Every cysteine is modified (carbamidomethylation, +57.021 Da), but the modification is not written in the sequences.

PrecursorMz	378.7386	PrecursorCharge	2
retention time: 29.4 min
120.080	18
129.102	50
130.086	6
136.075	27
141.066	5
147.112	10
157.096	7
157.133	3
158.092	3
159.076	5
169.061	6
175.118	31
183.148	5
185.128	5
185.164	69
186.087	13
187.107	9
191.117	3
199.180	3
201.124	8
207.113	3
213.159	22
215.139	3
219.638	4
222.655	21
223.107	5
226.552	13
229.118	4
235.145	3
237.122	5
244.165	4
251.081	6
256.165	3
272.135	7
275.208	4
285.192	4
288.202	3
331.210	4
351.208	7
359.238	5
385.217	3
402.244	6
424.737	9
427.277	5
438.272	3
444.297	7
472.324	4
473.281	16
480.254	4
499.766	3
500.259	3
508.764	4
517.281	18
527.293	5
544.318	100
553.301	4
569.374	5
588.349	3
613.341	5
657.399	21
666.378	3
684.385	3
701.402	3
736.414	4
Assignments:
ion	m/z
internal LA-CO	157.13
y1-NH3	158.09
y1	175.12
internal LA	185.13
a2	185.16
b2	213.16
internal LAA	256.17
y2-NH3	272.14
y3-NH3	385.22
y3	402.24
y4	473.28
y5-NH3	527.29
y5	544.32
y6	657.40
Shortlist: {"VLAALNR": 0.75, "VIAALNR": 0.25}
Mass alone cannot separate the I and L versions.

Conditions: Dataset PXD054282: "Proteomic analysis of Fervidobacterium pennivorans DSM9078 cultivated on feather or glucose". Species: Fervidobacterium pennivorans DSM 9078. Conditions of this sample: strain: DSM 9078; genome: CP003260. Proteolytic enzyme: trypsin. Spectrometer: Orbitrap Exploris 480.